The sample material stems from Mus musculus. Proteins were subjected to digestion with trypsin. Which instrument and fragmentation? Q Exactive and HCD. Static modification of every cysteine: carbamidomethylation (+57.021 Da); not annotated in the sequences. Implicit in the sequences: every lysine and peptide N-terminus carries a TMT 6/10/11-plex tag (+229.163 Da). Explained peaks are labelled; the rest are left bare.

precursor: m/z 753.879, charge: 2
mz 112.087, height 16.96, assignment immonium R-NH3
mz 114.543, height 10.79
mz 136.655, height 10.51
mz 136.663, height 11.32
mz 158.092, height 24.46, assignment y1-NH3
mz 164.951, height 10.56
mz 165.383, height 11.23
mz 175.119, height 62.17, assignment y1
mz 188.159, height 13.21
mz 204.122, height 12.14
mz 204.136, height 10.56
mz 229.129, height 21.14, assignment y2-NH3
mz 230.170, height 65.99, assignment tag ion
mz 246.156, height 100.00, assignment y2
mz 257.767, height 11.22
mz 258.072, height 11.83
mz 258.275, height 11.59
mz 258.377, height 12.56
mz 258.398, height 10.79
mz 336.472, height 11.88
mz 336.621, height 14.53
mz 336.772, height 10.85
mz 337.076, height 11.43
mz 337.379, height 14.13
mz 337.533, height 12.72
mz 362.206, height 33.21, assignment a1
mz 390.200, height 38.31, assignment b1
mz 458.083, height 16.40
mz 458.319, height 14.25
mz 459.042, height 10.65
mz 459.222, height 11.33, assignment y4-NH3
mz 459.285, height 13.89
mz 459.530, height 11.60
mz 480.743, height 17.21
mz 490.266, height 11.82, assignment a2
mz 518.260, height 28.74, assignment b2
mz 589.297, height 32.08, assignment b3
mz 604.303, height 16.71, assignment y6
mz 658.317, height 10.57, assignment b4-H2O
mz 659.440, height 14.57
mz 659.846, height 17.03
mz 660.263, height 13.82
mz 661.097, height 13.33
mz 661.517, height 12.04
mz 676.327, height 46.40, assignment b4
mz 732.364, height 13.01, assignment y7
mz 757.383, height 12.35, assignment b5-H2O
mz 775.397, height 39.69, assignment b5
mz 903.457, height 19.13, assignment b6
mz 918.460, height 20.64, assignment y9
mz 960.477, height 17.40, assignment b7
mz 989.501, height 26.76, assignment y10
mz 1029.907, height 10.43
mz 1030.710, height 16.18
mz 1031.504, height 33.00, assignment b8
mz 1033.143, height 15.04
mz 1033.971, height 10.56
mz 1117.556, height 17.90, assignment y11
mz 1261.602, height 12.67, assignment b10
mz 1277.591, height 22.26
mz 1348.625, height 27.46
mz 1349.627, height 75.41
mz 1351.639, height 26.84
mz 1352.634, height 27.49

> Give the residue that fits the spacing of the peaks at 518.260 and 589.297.
The interval measures 71.037 and matches alanine (A), residue mass 71.037.

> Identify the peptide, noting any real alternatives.
CQASVQGATEAR
Confidence in the match: 99%
Close rivals: -

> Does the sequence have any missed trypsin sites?
It has none.